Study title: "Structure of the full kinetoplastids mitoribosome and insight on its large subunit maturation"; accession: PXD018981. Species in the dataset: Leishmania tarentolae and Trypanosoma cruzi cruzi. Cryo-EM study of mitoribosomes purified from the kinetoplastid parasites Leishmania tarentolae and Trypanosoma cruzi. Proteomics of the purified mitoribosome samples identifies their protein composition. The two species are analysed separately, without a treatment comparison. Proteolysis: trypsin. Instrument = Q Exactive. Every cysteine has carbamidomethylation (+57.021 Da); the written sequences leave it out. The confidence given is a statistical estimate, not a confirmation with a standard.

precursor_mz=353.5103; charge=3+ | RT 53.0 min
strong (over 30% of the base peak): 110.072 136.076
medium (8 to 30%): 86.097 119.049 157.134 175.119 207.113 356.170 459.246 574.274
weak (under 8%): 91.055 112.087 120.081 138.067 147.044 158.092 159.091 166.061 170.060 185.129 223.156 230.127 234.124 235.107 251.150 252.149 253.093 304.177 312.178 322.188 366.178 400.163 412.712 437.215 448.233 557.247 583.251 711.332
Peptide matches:
* YALHDFHR | 99%
Mods: none
Formula: C49H67N15O12
Share of listed intensity explained: 89%
Protein match: Uncharacterized protein (LtaPh_0805500, A0A640KEM1)
Peaks accounted for:
136.076 imm. Y
110.072 imm. H
574.274 y4+
175.119 y1+
356.170 y5++
86.097 imm. L/I
157.134 int(AL-CO)
207.113 a2+
459.246 y3+
711.332 y5+
253.093 int(HD)
120.081 imm. F
312.178 y2+
251.150 int(LH)
235.107 b2+
322.188 int(ALH)
234.124 b4-H2O++
448.233 y7++
223.156 int(LH-CO)
412.712 y6++
112.087 imm. R-NH3
230.127 y3++
437.215 int(ALHD)
185.129 int(AL)
366.178 int(LHD)
557.247 y4-NH3+
158.092 y1-NH3+
400.163 int(HDF)